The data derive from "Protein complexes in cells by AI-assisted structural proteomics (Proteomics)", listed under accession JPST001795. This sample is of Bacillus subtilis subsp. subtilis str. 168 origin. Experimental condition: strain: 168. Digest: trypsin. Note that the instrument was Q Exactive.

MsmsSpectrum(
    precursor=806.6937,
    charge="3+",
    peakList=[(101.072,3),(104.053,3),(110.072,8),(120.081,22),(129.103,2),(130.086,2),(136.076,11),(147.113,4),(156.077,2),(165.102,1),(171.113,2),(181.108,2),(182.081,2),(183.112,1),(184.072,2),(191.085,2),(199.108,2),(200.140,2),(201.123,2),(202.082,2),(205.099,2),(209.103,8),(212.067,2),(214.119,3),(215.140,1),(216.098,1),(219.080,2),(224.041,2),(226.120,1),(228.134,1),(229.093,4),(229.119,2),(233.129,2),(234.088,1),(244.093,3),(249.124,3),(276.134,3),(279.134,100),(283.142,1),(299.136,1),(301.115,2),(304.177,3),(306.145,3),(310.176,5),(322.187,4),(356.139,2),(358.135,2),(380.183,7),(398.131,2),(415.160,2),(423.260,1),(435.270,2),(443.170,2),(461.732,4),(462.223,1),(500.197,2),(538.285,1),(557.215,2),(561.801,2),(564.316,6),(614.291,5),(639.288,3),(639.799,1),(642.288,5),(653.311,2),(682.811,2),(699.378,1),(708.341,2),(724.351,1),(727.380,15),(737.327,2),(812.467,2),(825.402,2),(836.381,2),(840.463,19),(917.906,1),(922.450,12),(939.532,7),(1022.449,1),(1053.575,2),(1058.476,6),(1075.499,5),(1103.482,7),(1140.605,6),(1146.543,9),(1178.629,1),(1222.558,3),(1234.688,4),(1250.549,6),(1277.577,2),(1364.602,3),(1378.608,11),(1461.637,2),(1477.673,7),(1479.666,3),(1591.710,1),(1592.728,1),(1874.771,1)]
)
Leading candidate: LDEFHPSNYFQVNNEGFTPY
Reliability: 99%
Alternatives: none close
Calculated monoisotopic mass: 2417.0600 Da | Precursor error: -0.3 ppm | Share of listed intensity explained: 56% | Bond coverage: 11 of 19 | Protein match: Protein DltD (dltD, P39578) | Position in protein: 75-94 | Residues the ladder does not order: L1-D2, E3-H5, P6-Y9, N14-E15, G16-F17
Fragment assignments:
y_1	182.081
y_2	279.134
y_3	380.183
b_2	229.119
b_5	642.288
b_9	1103.482
b_10	1250.549
b_11	1378.608
b_12	1477.673
b_13	1591.710
b_15(2+)	917.906
y_12-NH3	1461.637
a_2	201.123
a_5	614.291
a_10	1222.558
internal TP-CO	171.113
internal SN-H2O	184.072
internal TP	199.108
internal QV-CO	200.140
internal SN	202.082
internal GF	205.099
internal VN	214.119
internal NE-CO	216.098
internal QV	228.134
internal NN	229.093
internal NE	244.093
internal FT	249.124
internal FQ	276.134
internal PSN	299.136
internal NEG	301.115
internal GFT	306.145
internal NNE	358.135
internal NNEG	415.160
internal PSNYFQ	737.327
imm Q	101.072
imm H	110.072
imm F	120.081
imm Y	136.076